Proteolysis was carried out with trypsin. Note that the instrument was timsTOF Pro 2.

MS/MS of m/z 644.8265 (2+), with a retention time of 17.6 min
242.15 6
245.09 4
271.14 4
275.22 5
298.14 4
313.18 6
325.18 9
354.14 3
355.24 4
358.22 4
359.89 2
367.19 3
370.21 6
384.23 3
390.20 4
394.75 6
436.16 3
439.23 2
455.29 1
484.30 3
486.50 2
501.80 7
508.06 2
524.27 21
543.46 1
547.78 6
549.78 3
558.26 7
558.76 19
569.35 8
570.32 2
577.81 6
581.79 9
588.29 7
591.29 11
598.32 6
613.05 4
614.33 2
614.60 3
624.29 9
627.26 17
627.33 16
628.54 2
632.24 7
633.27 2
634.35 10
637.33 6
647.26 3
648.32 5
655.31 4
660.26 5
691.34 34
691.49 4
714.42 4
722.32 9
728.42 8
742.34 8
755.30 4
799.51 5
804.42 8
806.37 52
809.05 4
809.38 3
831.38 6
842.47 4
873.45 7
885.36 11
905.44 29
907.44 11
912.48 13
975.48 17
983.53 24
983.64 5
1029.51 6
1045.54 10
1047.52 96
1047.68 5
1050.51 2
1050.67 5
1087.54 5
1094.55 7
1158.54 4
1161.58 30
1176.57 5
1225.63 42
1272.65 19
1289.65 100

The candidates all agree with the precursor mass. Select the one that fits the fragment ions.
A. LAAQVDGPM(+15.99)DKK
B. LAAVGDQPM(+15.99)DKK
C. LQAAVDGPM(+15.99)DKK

Result: C, LQAAVDGPM(+15.99)DKK. Matching the b and y ions to the spectrum gives 6 for A, 2 for B and 10 for C.

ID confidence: 99%
Labelled peaks: 691.34 y6; 806.37 y7; 905.44 y8; 1047.52 y10; 524.27 y10 2+; 588.29 y11 2+; 242.15 b2; 313.18 b3; 384.23 b4; 598.32 b6; 912.48 y9-CH4SO; 1029.51 y10-H2O; 1158.54 y11-NH3; 367.19 b4-NH3; 637.33 b7-H2O; 271.14 int QAA; 370.21 int QAAV